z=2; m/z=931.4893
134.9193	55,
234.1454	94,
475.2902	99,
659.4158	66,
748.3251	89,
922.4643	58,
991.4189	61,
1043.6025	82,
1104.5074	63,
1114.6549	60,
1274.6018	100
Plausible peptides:
1. [Gln->pyro-Glu]-QAIDEAHAGDIVAIAGLSK (high, 90%)
Modified residues: cyclisation to pyroglutamate on the N-terminus
Molecular formula: C81H132N22O28
Calculated monoisotopic mass: 1860.9581 Da
Measured neutral mass: 1860.964 Da
Order taken from the database: Q1-H7, G9-D10, A15-L17, S18-K19
Explained peaks:
134.9193	55 unassigned,
234.1454	94 y2,
475.2902	99 y5,
659.4158	66 y7,
748.3251	89 b7,
922.4643	58 parent-H2O++,
991.4189	61 b10,
1043.6025	82 y11,
1104.5074	63 b11,
1114.6549	60 y12,
1274.6018	100 b13

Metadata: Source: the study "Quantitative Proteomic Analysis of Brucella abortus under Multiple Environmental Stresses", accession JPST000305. The sample was sourced from Brucella abortus. Brucella abortus was exposed for 3 h to seven single stresses (serum, nutrient starvation, acid/heat/salt/osmotic, peroxide/nitric oxide, oxygen deficiency, iron limitation, polymyxin B) and a combined multi-stress, then compared with a control grown in tryptic soy broth. Label-free proteomics quantified the proteome changes, with two biological and two technical replicates per condition. Recorded for this sample: strain: 104-M; material: cells. Protease used: trypsin. The mass spectrometer was Q Exactive.